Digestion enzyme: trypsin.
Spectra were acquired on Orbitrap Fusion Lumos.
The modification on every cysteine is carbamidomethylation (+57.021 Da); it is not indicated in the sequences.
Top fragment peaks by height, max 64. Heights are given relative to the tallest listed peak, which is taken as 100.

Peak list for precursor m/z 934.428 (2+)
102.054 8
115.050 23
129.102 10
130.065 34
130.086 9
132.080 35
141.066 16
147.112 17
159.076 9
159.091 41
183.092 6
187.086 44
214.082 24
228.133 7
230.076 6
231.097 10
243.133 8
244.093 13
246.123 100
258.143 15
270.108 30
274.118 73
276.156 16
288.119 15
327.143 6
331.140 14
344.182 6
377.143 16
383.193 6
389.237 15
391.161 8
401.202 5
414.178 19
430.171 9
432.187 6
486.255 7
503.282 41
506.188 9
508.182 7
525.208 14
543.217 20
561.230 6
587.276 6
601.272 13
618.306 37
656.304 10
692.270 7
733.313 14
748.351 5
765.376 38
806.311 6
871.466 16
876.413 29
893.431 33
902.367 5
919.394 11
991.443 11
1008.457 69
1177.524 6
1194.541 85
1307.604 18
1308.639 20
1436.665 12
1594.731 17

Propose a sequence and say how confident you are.
SWGTELWDQFDNLEK [high, 99%]

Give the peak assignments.
102.054 imm. E, 129.102 y1-H2O, 130.086 y1-NH3, 141.066 int(GT-H2O), 147.112 y1, 159.076 int(GT), 159.091 imm. W, 228.133 int(NL), 230.076 int(DN), 231.097 int(TE), 243.133 int(EL), 244.093 int(DQ), 246.123 a2, 258.143 y2-H2O, 270.108 int(GTE-H2O), 274.118 b2, 276.156 y2, 288.119 int(GTE), 331.140 b3, 344.182 int(TEL), 377.143 int(FDN), 389.237 y3, 391.161 int(DQF), 401.202 int(GTEL), 414.178 b4-H2O, 430.171 int(WDQ), 432.187 b4, 486.255 y4-NH3, 503.282 y4, 506.188 int(DQFD), 543.217 b5-H2O, 561.230 b5, 618.306 y5, 656.304 b6-H2O, 748.351 y6-NH3, 765.376 y6, 876.413 y7-NH3, 893.431 y7, 991.443 y8-NH3, 1008.457 y8, 1177.524 y9-NH3, 1194.541 y9, 1436.665 y11, 1594.731 y13

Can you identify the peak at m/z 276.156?
m/z 276.156 is due to y2, that is, the last 2 residues (EK), charge 1+.

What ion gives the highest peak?
For m/z 246.123, the assignment is a2: the first 2 residues (SW), charge 1+, minus CO.

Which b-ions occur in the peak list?
b2, b3, b4 and b5.